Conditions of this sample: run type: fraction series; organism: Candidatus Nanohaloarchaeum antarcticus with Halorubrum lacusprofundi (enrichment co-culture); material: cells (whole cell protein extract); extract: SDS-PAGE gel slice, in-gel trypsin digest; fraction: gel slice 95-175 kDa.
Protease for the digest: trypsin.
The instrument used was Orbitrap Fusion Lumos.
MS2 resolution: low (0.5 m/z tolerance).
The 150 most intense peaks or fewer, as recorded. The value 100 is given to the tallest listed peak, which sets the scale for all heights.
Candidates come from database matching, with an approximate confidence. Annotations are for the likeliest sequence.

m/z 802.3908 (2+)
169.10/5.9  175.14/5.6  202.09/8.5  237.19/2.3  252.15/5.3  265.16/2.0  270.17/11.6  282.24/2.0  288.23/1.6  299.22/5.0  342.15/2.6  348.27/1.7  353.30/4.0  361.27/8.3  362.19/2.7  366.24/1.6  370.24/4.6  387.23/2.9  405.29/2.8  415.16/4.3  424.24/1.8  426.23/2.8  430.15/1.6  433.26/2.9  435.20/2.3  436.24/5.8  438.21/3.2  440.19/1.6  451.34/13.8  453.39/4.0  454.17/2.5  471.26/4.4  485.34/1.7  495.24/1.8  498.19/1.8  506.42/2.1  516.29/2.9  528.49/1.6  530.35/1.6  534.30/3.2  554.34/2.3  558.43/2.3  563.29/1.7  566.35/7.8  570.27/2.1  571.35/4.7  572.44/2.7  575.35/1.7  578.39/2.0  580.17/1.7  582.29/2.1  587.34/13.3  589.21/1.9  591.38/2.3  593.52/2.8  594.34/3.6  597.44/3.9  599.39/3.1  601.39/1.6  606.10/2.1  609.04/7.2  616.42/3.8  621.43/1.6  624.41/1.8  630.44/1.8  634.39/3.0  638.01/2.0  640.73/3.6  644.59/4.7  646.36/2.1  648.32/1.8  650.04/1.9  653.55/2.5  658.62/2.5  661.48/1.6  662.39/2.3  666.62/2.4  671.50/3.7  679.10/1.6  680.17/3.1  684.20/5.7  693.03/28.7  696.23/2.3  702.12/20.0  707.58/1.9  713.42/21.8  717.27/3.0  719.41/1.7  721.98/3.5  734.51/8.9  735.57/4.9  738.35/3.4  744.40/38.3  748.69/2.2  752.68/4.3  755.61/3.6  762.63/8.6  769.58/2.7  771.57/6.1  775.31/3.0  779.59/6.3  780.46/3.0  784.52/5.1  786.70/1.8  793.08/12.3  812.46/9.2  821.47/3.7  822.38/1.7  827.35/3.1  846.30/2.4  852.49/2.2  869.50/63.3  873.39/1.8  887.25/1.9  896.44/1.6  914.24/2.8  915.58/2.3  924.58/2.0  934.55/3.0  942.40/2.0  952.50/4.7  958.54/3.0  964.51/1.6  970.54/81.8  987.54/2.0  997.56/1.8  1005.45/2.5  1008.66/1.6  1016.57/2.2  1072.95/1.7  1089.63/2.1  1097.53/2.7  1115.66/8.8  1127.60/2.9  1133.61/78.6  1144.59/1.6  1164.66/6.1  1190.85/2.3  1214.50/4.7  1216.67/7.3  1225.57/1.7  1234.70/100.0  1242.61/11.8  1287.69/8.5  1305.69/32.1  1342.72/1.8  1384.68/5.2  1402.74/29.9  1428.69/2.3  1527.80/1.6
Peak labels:
175.14  y1
202.09  b2
270.17  y2-H2O
299.22  b3
342.15  a4
370.24  b4
433.26  y3-H2O
451.34  y3
471.26  b5
566.35  y4
634.39  b6
693.03  y12-H2O 2+
702.12  y12 2+
713.42  y5
717.27  b7-H2O
775.31  b8-NH3
812.46  y6
852.49  y7-NH3
869.50  y7
952.50  y8-H2O
970.54  y8
1115.66  y9-H2O
1133.61  y9
1216.67  y10-H2O
1234.70  y10
1287.69  y11-H2O
1305.69  y11
1384.68  y12-H2O
1402.74  y12
Assignment: SNPATYTGVFDYIR
How sure: 0.99
Modifications: none; Intensity explained: 58%; Bond coverage: 11 of 13; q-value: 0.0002; Measured neutral mass: 1602.767 Da